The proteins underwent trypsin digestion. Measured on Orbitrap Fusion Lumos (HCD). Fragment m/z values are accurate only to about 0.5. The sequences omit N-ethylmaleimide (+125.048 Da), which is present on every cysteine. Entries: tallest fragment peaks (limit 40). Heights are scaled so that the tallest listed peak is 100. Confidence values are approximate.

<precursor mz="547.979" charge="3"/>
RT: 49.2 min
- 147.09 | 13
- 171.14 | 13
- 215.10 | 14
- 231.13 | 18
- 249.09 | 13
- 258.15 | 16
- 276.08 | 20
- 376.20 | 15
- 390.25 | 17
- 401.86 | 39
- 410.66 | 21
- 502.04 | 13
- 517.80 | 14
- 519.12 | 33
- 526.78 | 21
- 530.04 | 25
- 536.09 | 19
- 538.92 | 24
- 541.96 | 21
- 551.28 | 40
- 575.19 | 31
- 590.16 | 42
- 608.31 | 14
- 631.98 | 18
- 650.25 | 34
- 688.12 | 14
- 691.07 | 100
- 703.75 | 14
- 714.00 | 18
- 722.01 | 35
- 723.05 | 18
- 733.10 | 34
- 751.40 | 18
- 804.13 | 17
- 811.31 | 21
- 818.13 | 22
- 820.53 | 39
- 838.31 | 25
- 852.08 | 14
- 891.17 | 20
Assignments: 276.08 b5^2, 376.20 b7^2, 390.25 y3, 410.66 b8-H2O^2, 502.04 y4-NH3, 517.80 b10-H2O^2, 519.12 y4, 526.78 b10^2, 541.96 precursor-H2O^3, 551.28 b5, 590.16 y5, 650.25 b6, 691.07 y6, 751.40 b7, 804.13 y7, 838.31 b8, 891.17 y8
Best match: RIPLAVTSITAESQR
Certainty: near certain, 99%
Mods: none
Molecular formula: C70H124N22O23
Theoretical neutral mass: 1640.9210 Da
Cleavages seen: 8 of 14
Measured neutral mass: 1640.915 Da
Residues whose order the peaks leave open: R1-A5, S13-R15